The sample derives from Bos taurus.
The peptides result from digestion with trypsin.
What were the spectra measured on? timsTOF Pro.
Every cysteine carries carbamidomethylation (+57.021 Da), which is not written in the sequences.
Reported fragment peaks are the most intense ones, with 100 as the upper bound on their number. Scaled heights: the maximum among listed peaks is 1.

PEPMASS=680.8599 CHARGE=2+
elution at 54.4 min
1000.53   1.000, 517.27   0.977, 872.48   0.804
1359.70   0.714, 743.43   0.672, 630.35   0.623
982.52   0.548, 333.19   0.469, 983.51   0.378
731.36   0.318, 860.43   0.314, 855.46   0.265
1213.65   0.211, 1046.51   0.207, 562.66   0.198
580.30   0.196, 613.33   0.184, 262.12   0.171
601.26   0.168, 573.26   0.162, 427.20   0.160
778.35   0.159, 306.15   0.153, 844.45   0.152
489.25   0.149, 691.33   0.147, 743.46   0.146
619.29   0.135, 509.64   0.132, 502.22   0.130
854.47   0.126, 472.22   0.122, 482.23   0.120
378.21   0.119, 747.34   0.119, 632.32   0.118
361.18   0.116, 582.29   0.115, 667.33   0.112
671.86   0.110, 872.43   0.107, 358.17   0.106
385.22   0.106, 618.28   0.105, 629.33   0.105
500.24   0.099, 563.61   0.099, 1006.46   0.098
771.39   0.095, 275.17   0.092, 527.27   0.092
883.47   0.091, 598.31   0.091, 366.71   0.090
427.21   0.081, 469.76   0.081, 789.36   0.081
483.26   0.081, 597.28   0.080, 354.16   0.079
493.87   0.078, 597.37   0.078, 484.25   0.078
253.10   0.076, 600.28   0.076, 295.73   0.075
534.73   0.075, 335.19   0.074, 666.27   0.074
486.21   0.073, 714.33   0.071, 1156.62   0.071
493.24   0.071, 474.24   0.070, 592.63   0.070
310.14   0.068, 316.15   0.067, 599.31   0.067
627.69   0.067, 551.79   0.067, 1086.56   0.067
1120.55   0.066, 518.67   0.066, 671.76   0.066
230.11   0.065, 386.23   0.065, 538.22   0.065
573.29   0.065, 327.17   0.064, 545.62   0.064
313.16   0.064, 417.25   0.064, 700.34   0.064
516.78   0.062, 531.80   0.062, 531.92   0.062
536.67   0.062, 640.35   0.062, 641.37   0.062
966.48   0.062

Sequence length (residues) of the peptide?
12 residues long.

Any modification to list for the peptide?
Modifications to report: none.

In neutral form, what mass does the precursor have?
1359.705 Da, obtained as 2 × (m/z − 1.00728).

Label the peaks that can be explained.
275.17 [y2] | 517.27 [y4] | 630.35 [y5] | 743.43 [y6] | 872.48 [y7] | 1000.53 [y8] | 1156.62 [y10] | 1213.65 [y11] | 262.12 [b3] | 361.18 [b4] | 489.25 [b5] | 618.28 [b6] | 731.36 [b7] | 844.45 [b8] | 1086.56 [b10] | 385.22 [y3-H2O] | 500.24 [y4-NH3] | 613.33 [y5-NH3] | 854.47 [y7-H2O] | 855.46 [y7-NH3] | 982.52 [y8-H2O] | 983.51 [y8-NH3] | 598.31 [y11-H2O 2+] | 600.28 [b6-H2O] | 601.26 [b6-NH3] | 714.33 [b7-NH3] | 333.19 [a4] | 671.86 [prec-H2O 2+] | 484.25 [int. LNQQ]

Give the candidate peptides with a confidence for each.
FGGVQELLNQQK - confident, 99%